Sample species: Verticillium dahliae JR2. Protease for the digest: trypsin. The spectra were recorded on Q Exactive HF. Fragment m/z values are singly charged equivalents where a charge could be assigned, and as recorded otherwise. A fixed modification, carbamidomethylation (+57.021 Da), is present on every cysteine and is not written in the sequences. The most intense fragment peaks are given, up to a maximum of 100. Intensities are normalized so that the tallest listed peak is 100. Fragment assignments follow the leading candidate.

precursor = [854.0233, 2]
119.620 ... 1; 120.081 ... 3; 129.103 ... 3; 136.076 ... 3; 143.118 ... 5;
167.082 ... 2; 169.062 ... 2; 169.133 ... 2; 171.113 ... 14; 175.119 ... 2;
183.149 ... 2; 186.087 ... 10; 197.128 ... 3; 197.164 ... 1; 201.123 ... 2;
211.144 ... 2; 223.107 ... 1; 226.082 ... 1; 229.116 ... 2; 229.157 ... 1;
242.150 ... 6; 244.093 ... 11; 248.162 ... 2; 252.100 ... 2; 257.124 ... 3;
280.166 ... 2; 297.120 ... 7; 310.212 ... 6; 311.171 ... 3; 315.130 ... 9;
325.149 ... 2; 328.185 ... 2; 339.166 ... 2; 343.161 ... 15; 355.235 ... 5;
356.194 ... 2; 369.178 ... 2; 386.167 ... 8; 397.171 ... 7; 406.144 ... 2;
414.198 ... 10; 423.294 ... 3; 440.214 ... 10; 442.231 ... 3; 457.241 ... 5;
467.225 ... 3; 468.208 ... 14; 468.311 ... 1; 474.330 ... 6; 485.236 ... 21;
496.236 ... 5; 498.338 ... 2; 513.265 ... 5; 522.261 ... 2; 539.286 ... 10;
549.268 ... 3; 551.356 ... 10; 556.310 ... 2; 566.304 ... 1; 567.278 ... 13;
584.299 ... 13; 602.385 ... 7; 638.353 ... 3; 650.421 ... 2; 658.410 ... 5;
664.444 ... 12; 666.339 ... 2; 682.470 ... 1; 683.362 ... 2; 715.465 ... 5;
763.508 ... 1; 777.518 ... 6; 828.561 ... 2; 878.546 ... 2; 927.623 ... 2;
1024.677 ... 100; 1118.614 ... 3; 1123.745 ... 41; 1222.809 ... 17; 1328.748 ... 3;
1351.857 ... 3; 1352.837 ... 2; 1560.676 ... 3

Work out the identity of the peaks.
129.10: y1-H2O | 143.12: a2 | 169.13: VP-CO internal | 171.11: b2 | 186.09: AN internal | 197.13: VP internal | 201.12: EV-CO internal | 226.08: NE-H2O internal | 229.12: EV internal | 242.15: b3 | 244.09: NE internal | 248.16: y2 | 257.12: AAN internal | 297.12: ANE-H2O internal | 310.21: PVL internal | 315.13: ANE internal | 325.15: NEV-H2O internal | 328.19: EVV internal | 339.17: b4-NH3 | 343.16: NEV internal | 355.24: LLQ internal | 356.19: b4 | 386.17: AANE internal | 414.20: ANEV internal | 423.29: PVLL internal | 442.23: NEVV internal | 457.24: a5 | 467.23: b5-H2O | 468.21: b5-NH3 | 474.33: y4 | 485.24: b5 | 551.36: PVLLQ internal | 556.31: a6 | 567.28: b6-NH3 | 584.30: b6 | 602.39: y5 | 664.44: PVLLQL internal | 666.34: b7-NH3 | 683.36: b7 | 715.47: y6 | 828.56: y7 | 927.62: y8 | 1024.68: y9 | 1123.75: y10 | 1222.81: y11 | 1351.86: y12

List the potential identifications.
VAANEVVPVLLQLLTK - very high

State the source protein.
Importin-95 (BJF96_g6813, A0A444RTG5), residues 321 to 336.